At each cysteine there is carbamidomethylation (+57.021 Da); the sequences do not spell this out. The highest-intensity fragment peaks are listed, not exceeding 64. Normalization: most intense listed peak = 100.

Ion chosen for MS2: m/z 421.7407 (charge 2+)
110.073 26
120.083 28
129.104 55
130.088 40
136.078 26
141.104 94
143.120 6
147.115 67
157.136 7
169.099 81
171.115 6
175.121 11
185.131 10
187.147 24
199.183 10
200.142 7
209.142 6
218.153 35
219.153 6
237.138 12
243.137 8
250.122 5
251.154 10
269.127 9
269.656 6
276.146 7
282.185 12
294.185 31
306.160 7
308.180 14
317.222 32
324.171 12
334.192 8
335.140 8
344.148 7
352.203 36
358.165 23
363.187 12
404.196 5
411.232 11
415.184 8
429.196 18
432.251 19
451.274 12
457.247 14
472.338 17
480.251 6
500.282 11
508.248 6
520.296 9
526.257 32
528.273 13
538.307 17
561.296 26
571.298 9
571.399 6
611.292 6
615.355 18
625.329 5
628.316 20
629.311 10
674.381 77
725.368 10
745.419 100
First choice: PALEDVAK
Posterior probability: 99%
Modifications: none | Formula: C37H63N9O13 | Calculated mass: 841.4545 Da | Precursor mass error: +14.6 ppm | Measured neutral mass: 841.467 Da | Specificity: one end was not made by the enzyme | Order not shown by the fragments: none
Fragment ions:
110.073 26 unknown
120.083 28 unknown
129.104 55 y_1-H2O
130.088 40 y_1-NH3
136.078 26 unknown
141.104 94 a_2
143.120 6 internal-VA-CO
147.115 67 y_1
157.136 7 internal-AL-CO
169.099 81 b_2
171.115 6 internal-VA
175.121 11 unknown
185.131 10 internal-AL
187.147 24 unknown
199.183 10 unknown
200.142 7 y_2-H2O
209.142 6 unknown
218.153 35 y_2
219.153 6 unknown
237.138 12 unknown
243.137 8 internal-LE
250.122 5 unknown
251.154 10 unknown
269.127 9 unknown
269.656 6 unknown
276.146 7 unknown
282.185 12 b_3
294.185 31 unknown
306.160 7 unknown
308.180 14 unknown
317.222 32 y_3
324.171 12 unknown
334.192 8 unknown
335.140 8 unknown
344.148 7 internal-EDV
352.203 36 unknown
358.165 23 internal-LED
363.187 12 unknown
404.196 5 unknown
411.232 11 b_4
415.184 8 unknown
429.196 18 unknown
432.251 19 y_4
451.274 12 unknown
457.247 14 unknown
472.338 17 unknown
480.251 6 unknown
500.282 11 unknown
508.248 6 b_5-H2O
520.296 9 unknown
526.257 32 b_5
528.273 13 unknown
538.307 17 unknown
561.296 26 y_5
571.298 9 unknown
571.399 6 unknown
611.292 6 unknown
615.355 18 unknown
625.329 5 b_6
628.316 20 unknown
629.311 10 unknown
674.381 77 y_6
725.368 10 unknown
745.419 100 y_7

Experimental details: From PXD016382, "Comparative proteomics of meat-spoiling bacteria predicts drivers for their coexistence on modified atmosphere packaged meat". Conditions of this sample: material: bacterial cells; medium: meat simulation medium; time: exponential growth phase. The digesting enzyme was trypsin. Note that the data were acquired on Q Exactive HF-X with HCD fragmentation.